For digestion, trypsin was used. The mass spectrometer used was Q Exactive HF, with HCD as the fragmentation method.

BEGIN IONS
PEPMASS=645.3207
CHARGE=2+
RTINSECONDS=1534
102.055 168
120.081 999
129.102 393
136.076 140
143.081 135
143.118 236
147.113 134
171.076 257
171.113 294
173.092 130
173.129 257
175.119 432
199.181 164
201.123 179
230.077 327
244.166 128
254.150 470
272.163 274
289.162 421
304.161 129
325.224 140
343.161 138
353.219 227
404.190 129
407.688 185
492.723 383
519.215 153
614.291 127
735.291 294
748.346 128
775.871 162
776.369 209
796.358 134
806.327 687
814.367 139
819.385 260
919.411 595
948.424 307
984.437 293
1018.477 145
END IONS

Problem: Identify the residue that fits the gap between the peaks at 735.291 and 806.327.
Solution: The difference is 71.036, which corresponds to alanine (A), residue mass 71.037.

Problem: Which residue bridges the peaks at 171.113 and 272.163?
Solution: gap=101.050; residue=threonine (T); residue mass=101.048

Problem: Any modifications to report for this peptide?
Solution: Negative.

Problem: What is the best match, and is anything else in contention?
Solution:
* VATVIATDDDNR: 99%

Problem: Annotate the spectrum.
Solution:
175.119 → y1 +R
289.162 → y2 +N
404.190 → y3 +D
519.215 → y4 +D
735.291 → y6 +TD
806.327 → y7 +A
919.411 → y8 +I
1018.477 → y9 +V
171.113 → b2 +VA
272.163 → b3 +T
254.150 → b3-H2O
353.219 → b4-H2O
143.118 → a2
244.166 → a3
173.092 → int AT
173.129 → int TV-CO
201.123 → int TV
Likely co-fragmented peptide: NDIEAEESVER, charge 2, m/z 645.79; its peaks: b2 230.077, y2 304.161, b3 343.161, y6 748.346, y7 819.385, y8 948.424